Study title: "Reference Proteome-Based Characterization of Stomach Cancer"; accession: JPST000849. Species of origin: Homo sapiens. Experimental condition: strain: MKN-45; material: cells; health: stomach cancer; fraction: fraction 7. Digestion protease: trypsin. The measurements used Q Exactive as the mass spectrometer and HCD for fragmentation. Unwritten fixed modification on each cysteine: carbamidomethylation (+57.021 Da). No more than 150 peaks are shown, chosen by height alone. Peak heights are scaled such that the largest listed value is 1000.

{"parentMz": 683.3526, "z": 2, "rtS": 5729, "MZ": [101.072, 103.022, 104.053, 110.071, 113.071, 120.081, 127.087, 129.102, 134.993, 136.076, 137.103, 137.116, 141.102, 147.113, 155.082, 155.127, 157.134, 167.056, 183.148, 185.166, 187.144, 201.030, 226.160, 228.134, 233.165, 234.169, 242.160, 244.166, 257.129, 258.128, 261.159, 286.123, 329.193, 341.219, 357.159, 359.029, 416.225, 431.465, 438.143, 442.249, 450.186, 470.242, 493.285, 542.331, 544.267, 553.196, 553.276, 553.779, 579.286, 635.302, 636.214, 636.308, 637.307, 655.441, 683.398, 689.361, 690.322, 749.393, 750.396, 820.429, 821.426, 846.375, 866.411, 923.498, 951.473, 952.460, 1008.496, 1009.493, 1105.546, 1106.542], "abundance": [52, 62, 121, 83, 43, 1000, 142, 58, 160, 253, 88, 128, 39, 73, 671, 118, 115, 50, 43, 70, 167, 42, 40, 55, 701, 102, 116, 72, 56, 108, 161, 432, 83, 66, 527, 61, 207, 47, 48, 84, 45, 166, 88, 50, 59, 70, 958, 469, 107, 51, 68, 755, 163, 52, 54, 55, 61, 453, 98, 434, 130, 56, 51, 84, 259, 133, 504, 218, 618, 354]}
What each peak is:
155.127	y1
242.160	y2
329.193	y3
416.225	y4
579.286	y5
636.308	y6
749.393	y7
820.429	y8
951.473	y9
1008.496	y10
1105.546	y11
553.276	y11++
261.159	b2
137.116	y1-H2O
544.267	y11-H2O++
233.165	a2
127.087	int(PG-CO)
155.082	int(PG)
286.123	int(PGM)
357.159	int(PGMA)
470.242	int(PGMAI)
104.053	immonium M
120.081	immonium F
136.076	immonium Y
234.169	a2 13C
553.779	y11++ 13C
637.307	y6 13C
750.396	y7 13C
821.426	y8 13C
1009.493	y10 13C
1106.542	y11 13C
Suggested sequence: FLPGMAIGYSSSK[Label:13C(6)15N(2)]
Conf.: 99%
Elemental formula: C56[13C]6H96N12[15N]2O18S
Matched intensity: 80%
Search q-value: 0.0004
Source protein: Spermidine synthase (SRM, P19623)
Organism: Homo sapiens
Neutral mass: 1364.691 Da